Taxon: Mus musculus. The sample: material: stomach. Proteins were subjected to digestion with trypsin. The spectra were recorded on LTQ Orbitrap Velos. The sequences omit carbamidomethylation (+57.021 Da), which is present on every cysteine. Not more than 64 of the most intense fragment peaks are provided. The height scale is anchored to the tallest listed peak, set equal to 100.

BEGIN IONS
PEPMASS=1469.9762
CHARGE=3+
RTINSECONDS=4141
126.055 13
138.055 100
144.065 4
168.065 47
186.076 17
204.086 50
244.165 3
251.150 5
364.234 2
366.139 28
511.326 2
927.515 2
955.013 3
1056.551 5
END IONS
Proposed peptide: LHINYNNLTESVGPLPK carrying about 2499 Da of N-glycan of unsettled composition 0.90
Observed mass: 4406.907 Da
Ions assigned:
- HexNAc fragment oxonium, 138.055
- HexNAc oxonium, 204.086
- HexNAc-2H2O oxonium, 168.065
- HexHexNAc oxonium, 366.139
- HexNAc-H2O oxonium, 186.076
- Y1²⁺, 1056.551
- b2, 251.150
- HexNAc fragment oxonium, 144.065
- y2, 244.165
- Y0²⁺, 955.013
- y5, 511.326
- b3, 364.234
- y9, 927.515